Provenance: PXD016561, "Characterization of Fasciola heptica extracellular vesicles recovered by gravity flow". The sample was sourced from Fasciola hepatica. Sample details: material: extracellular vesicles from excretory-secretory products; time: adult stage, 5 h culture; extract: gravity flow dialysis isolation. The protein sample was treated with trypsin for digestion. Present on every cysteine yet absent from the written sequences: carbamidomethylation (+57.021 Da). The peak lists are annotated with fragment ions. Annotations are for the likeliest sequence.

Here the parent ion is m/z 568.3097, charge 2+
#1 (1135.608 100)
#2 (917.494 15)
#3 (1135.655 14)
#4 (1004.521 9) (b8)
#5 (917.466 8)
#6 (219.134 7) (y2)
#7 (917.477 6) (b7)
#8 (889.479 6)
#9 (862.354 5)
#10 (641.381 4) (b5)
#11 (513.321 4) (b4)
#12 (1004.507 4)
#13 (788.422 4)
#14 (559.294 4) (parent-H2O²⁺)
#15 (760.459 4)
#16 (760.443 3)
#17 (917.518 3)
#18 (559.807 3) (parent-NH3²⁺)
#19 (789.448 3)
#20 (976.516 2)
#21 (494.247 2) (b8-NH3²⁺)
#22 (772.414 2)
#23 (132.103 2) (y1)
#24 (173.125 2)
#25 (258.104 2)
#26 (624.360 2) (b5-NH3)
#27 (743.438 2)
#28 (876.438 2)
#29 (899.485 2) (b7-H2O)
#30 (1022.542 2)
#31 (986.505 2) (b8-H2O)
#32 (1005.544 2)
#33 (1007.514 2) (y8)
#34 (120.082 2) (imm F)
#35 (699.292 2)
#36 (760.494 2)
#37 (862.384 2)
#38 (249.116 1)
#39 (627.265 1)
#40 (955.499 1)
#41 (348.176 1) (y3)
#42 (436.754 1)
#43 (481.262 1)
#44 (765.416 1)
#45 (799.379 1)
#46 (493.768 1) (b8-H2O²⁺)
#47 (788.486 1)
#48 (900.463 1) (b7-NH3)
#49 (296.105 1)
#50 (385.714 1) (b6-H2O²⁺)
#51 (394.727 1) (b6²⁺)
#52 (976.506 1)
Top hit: KRVEQFESL, probability 99%
Formula: C50H82N14O16 | Monoisotopic mass: 1134.6033 Da | Precursor error: +1.3 ppm | Explained intensity: 22% | Protein match: Merlin/moesin/ezrin/radixin (D915_005937, A0A4E0RBC1) | Location: 464-472 | Neutral mass: 1134.605 Da